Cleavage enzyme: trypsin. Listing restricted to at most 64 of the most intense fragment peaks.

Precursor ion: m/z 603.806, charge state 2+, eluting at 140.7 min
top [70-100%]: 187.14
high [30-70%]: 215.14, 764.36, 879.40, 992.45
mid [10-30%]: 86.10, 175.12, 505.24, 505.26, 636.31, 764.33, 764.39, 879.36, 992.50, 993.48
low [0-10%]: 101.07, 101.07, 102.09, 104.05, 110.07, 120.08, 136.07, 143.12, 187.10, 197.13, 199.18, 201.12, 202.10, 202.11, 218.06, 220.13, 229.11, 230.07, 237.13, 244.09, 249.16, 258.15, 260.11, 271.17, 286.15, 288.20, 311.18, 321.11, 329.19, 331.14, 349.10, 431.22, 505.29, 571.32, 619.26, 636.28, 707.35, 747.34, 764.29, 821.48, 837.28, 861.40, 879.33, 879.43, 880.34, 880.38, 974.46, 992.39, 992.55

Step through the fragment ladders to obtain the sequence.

Charge 2+ and m/z 603.806 put the neutral mass of the precursor at 1205.597 Da.

From a start of water plus a proton (19.018), the y ions read from the C-terminal end:
y1 175.12: +156.10 = R
y2 288.20: +113.08 = L/I
y4 505.26: +217.06 = a gap that may be C(+57.02) + G (this step gives no order)
y5 636.31: +131.05 = M
y6 707.35: +71.04 = A
y7 764.36: +57.01 = G
y8 879.40: +115.04 = D
Last y ion to MH+: 327.20 = residues left unassigned

b ladder from the N-terminus, baseline proton = 1.007:
b2 215.14: +214.13 = a gap that may be L/I + T (this step gives no order)
b 571.32: +356.18 = residues left unassigned

Joining the ladders at b 215.14 and y 879.40: 113.07 = L/I

Reading, N- to C-terminus: [gap 214.13]LDGAM[gap 217.06]LR (unresolved stretches are given as masses). Leu and Ile weigh the same, so both are written L.

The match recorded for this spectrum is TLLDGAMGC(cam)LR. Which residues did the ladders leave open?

214.13 = TL (calculated 214.132)
217.06 = GC(cam) (calculated 217.052)
The peptide's calculated mass is 1205.590 Da.

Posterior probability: 0.99
Marked peaks:
y(1): 175.12
y(2): 288.20
y(4): 505.26
y(5): 636.31
y(6): 707.35
y(7): 764.36
y(8): 879.40
y(9): 992.45
b(2): 215.14
b(6): 571.32
y(2)-NH3: 271.17
y(3)-NH3: 431.22
y(5)-NH3: 619.26
y(7)-NH3: 747.34
y(8)-H2O: 861.40
y(9)-H2O: 974.46
b(2)-H2O: 197.13
a(2): 187.14
internal GC(cam): 218.06
internal DGA: 244.09
internal GAM: 260.11
internal LDG: 286.15
internal MGC(cam): 349.10
Imm-L/I: 86.10
Imm-M: 104.05